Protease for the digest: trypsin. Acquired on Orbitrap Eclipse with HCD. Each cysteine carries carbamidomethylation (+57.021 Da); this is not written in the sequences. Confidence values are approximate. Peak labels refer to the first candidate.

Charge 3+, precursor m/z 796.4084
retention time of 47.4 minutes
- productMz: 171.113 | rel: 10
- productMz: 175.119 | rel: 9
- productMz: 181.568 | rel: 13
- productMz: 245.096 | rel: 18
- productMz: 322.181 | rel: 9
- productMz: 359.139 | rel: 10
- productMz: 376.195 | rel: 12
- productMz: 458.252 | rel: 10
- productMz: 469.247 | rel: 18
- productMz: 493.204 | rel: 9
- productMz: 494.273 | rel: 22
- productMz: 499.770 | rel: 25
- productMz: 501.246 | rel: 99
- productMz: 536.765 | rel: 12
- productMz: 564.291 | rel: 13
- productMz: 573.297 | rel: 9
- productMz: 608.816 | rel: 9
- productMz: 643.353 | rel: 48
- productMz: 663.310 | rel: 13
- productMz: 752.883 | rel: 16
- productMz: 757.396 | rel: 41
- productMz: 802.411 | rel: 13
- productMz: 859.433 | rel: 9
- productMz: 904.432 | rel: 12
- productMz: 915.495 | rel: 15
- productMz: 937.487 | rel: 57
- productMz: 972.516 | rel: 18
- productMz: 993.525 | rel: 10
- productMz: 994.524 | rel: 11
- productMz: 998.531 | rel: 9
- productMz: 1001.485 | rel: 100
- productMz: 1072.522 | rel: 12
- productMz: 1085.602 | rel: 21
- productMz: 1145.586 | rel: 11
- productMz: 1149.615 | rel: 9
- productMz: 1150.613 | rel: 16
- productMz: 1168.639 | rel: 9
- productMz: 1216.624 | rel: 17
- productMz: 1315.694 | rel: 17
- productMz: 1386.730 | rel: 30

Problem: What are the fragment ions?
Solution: 175.12 = y1+ +R, 376.20 = y3+ +SN, 643.35 = y5+ +PK(ac), 322.18 = y5++, 757.40 = y6+ +N, 904.43 = y7+ +M(ox), 1001.49 = y8+ +P, 501.25 = y8++, 1072.52 = y9+ +A, 536.77 = y9++, 171.11 = b2+ +VA, 663.31 = b6+, 859.43 = b8+ +PV, 972.52 = b9+ +L, 1085.60 = b10+ +L, 1315.69 = b12+ +TE, 1386.73 = b13+ +A, 937.49 = y8-CH4SO+, 469.25 = y8-CH4SO++, 1168.64 = b11-H2O+, 245.10 = PM(ox) internal, 359.14 = PM(ox)N internal, 493.20 = PEEH internal

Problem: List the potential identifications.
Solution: VAPEEHPVLLTEAPM(ox)NPK(ac)SNR [secure]